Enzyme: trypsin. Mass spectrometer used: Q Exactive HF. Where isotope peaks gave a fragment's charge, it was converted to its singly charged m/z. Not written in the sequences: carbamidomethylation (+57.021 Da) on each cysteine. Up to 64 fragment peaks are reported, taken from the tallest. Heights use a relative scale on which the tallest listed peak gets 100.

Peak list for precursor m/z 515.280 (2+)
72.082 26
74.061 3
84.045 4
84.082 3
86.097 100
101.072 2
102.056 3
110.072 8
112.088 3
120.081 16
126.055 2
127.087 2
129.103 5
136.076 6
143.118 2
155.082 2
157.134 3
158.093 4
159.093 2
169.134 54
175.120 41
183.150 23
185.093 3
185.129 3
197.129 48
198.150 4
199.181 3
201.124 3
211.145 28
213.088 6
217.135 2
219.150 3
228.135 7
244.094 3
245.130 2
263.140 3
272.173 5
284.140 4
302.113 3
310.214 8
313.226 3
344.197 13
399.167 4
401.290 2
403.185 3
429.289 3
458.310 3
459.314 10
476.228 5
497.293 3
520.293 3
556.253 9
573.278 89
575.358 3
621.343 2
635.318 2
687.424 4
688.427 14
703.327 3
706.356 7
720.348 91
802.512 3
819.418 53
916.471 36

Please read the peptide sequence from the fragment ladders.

The precursor, m/z 515.280 with charge state 2+, has neutral mass 1028.545 Da.

y ions, from the C-terminus, starting at water plus a proton (19.018):
y1 175.120: +156.102 = R
y3 476.228: +301.108 = a mass that would fit D + W
y4 573.278: +97.050 = P
y5 720.348: +147.070 = F
y6 819.418: +99.070 = V
y7 916.471: +97.053 = P
The gap from the last y ion to the whole peptide (MH+) is 113.08, which corresponds to L/I

b ions in order from the N-terminus, measured from a proton (1.007):
b2 211.145: +210.138 = a mass that would fit L/I + P
b3 310.214: +99.069 = V

Result: LPVFP[301.108 Da]R, incomplete where a mass is shown. Leu and Ile weigh the same, so both are written L.

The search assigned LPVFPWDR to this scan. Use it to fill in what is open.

The gap of 301.108 is WD, calculated 301.106.
Calculated mass 1028.544 Da; observed 1028.545 Da.

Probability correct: 99%
Annotation: 175.120 = y1 +R, 476.228 = y3 +WD, 573.278 = y4 +P, 720.348 = y5 +F, 819.418 = y6 +V, 916.471 = y7 +P, 211.145 = b2 +LP, 310.214 = b3 +V, 158.093 = y1-NH3, 556.253 = y4-NH3, 703.327 = y5-NH3, 183.150 = a2, 169.134 = internal-PV-CO, 197.129 = internal-PV, 217.135 = internal-FP-CO, 245.130 = internal-FP, 284.140 = internal-PW, 302.113 = internal-WD, 344.197 = internal-PVF, 399.167 = internal-PWD, 72.082 = Imm-V, 86.097 = Imm-L/I, 112.088 = Imm-R-NH3, 120.081 = Imm-F, 159.093 = Imm-W